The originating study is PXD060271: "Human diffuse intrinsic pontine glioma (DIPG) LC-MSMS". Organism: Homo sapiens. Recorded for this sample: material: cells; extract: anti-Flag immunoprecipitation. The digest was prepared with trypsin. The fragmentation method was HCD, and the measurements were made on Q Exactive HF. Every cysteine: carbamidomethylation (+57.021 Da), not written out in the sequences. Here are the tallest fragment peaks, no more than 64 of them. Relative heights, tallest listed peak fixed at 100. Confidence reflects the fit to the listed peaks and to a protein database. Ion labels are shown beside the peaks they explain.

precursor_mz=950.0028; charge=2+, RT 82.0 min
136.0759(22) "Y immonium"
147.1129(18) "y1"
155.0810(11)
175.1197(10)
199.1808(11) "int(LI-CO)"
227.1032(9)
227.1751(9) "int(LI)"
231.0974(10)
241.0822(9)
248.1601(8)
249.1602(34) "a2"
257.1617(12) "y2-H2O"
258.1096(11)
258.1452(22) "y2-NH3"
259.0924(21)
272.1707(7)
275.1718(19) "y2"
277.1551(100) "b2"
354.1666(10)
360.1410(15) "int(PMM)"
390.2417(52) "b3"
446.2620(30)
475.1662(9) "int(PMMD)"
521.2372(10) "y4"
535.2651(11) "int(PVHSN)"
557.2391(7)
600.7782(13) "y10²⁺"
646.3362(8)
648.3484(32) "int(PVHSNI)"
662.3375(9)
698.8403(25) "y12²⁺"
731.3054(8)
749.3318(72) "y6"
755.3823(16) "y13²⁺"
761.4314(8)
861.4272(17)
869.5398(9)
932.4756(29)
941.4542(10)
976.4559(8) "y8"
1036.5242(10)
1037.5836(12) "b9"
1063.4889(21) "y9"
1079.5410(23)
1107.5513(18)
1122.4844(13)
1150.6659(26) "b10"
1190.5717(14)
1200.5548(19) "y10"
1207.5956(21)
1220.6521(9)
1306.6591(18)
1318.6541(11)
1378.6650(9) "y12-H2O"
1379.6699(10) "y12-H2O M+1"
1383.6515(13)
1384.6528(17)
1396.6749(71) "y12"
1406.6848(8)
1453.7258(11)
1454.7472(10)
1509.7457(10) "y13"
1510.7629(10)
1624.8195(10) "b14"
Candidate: YLILPVHSNIPMMDQK
Estimated confidence: 99%
Mods: none; Formula: C86H139N21O23S2; Calculated monoisotopic mass: 1897.9794 Da; Precursor error: +6.1 ppm; Backbone bonds with an ion: 11 of 15; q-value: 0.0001; Protein match: ATP-dependent RNA helicase DHX30 (DHX30, Q7L2E3); Protein positions: 699-714; Organism: Homo sapiens; Order taken from the database: Y1-L2, P5-V6, P11-M12, M13-D14